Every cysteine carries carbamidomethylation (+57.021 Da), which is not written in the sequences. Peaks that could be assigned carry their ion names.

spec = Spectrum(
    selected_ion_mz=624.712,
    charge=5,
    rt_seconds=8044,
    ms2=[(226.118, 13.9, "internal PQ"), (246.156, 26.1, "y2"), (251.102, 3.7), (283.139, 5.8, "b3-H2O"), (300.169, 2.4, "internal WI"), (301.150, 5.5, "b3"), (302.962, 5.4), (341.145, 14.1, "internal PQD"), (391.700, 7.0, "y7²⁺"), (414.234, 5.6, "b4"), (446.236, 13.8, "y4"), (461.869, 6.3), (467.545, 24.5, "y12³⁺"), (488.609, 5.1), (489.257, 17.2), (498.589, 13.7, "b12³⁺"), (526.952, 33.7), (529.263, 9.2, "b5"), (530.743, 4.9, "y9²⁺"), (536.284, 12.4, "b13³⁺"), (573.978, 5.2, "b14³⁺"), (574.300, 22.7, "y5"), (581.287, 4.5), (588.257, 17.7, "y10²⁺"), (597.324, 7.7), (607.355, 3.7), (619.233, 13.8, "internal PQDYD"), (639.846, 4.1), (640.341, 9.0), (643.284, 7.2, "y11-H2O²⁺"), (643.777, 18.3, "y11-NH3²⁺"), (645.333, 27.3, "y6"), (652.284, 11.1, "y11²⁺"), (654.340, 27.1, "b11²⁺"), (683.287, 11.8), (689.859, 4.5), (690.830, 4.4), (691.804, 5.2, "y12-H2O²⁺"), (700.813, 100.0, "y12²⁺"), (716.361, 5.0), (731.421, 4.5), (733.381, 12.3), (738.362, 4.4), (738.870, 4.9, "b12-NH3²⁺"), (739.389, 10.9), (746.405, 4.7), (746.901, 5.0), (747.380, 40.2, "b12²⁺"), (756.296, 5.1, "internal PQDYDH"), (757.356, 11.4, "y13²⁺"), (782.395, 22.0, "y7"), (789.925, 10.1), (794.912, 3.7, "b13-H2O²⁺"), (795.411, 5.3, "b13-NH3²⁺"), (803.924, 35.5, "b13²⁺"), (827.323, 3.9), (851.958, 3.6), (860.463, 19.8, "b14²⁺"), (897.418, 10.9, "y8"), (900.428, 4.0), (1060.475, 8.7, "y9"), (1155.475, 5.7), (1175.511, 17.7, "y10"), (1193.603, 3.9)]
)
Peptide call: DGKLDKDEIRHWILPQDYDHAQAEAR
Match confidence: near certain, 99%
Theoretical neutral mass: 3118.5221 Da
Share of listed intensity explained: 75%
Bonds covered: 16 of 25
Organism: Homo sapiens
Order not shown by the fragments: D1-K3, K6-H11, A23-E24, A25-R26

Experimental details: The specimen is from Homo sapiens. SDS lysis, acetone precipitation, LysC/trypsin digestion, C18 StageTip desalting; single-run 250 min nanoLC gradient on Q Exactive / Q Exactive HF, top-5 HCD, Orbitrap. Experimental condition: material: high-grade serous ovarian tumour tissue; clinical group: high-grade serous ovarian cancer. Cleavage enzyme: trypsin. How were the ions fragmented? By HCD.